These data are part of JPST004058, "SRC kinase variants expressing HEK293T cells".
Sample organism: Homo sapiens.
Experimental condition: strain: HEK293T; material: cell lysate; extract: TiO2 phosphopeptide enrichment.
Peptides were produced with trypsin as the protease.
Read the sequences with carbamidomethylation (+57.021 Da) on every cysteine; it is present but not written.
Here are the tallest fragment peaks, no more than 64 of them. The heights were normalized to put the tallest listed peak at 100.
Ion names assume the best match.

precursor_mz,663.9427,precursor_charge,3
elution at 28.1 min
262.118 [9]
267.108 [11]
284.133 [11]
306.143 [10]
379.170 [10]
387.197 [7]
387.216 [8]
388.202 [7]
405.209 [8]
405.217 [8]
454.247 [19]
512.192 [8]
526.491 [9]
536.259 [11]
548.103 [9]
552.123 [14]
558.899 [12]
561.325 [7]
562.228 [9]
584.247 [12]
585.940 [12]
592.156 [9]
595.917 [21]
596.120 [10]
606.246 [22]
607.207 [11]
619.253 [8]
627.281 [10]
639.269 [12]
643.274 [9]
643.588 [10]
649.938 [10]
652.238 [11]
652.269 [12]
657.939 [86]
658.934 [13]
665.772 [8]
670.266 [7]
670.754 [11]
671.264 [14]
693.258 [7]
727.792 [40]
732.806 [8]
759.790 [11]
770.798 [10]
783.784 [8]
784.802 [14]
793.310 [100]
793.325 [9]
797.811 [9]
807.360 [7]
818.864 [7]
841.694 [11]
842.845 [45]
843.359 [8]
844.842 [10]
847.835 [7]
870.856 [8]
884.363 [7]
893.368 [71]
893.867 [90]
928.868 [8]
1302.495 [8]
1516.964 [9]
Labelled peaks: y2-NH3 (267.108), y2 (284.133), b3 (306.143), b4-H2O (387.197), b4 (405.209), y4 (454.247), b5 (536.259), y13³⁺ (562.228), y14³⁺ (595.917), y9²⁺ (606.246), p-H2O³⁺ (657.939), y10²⁺ (670.754), y11²⁺ (727.792), b12-H2O²⁺ (759.790), y12-NH3²⁺ (784.802), y12²⁺ (793.310), y13²⁺ (842.845), b14-H2O²⁺ (844.842), y14-H2O²⁺ (884.363), b8 (893.368)
Possible identities:
1. GFTVMNENERY[Phospho]DAVQH (near certain, 99%)
Formula: C81H121N24O31PS; Calculated monoisotopic mass: 1988.8088 Da; Explained intensity: 52%; Protein match: Choline-phosphate cytidylyltransferase A (PCYT1A, P49585); Residues: 123-138; Precursor neutral mass: 1988.806 Da; Peptide ends: one end was not made by the enzyme; Residues the ladder does not order: G1-F2, E9-D12, A13-V14, Q15-H16